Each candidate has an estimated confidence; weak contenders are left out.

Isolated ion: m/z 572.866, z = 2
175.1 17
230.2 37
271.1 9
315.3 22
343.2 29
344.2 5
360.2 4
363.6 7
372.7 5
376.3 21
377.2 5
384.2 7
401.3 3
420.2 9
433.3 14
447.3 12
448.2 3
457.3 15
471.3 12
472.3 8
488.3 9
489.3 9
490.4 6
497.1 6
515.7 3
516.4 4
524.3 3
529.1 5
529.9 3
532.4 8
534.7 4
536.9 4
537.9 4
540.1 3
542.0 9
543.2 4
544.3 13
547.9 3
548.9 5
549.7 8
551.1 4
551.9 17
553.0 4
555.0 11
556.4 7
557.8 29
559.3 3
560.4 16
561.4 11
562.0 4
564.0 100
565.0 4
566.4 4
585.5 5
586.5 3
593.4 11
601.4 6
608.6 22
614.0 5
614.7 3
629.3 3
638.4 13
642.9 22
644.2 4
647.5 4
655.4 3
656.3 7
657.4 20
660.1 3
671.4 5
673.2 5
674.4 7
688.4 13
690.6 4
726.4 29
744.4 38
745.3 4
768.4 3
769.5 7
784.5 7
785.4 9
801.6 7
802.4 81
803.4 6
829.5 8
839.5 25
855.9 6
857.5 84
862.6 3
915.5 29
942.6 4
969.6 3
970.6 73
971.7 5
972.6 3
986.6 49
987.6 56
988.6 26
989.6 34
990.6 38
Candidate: [TMT6plex]-INSLSLIR
Conf.: 99%
Chemical formula: C48[13C]4H94N13[15N]O14 | Calculated mass: 1143.7178 Da | Source protein: Hyccin 2 (HYCC2, Q8IXS8) | Protein's organism: Homo sapiens | Order not fixed by the main ion series: none
Assigned peaks:
- y1, 175.1
- y2-NH3, 271.1
- a1, 315.3
- b1, 343.2
- y3-NH3, 384.2
- y3, 401.3
- b2, 457.3
- y4, 488.3
- a3, 516.4
- b3, 544.3
- p-H2O^2+, 564.0
- y5, 601.4
- b4, 657.4
- y6-NH3, 671.4
- y6, 688.4
- b5-H2O, 726.4
- b5, 744.4
- b5 13C, 745.3
- y7-H2O, 784.5
- y7-NH3, 785.4
- y7, 802.4
- y7 13C, 803.4
- a6, 829.5
- b6-H2O, 839.5
- b6, 857.5
- a7, 942.6
- b7, 970.6
- b7 13C, 971.7

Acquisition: The sample comes from Homo sapiens. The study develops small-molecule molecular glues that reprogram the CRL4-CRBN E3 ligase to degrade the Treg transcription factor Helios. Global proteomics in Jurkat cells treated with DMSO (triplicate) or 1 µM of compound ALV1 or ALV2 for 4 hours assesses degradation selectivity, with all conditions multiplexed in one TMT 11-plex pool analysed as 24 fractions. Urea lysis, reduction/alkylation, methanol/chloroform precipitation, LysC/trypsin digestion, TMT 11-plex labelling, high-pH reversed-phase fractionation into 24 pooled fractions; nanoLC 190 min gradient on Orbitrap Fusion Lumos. Recorded for this sample: run type: fraction series; strain: Jurkat; material: cells; health: T-cell acute lymphoblastic leukemia cell line; time: 4 hours; tmt channels: vehicle (DMSO) x3, ALV1 1 µM, ALV2 1 µM; fraction: 2. Protein cleavage by trypsin. Mass spectrometer Orbitrap Fusion Lumos, fragmentation CID. Expect fragment mass errors of up to 0.5 m/z.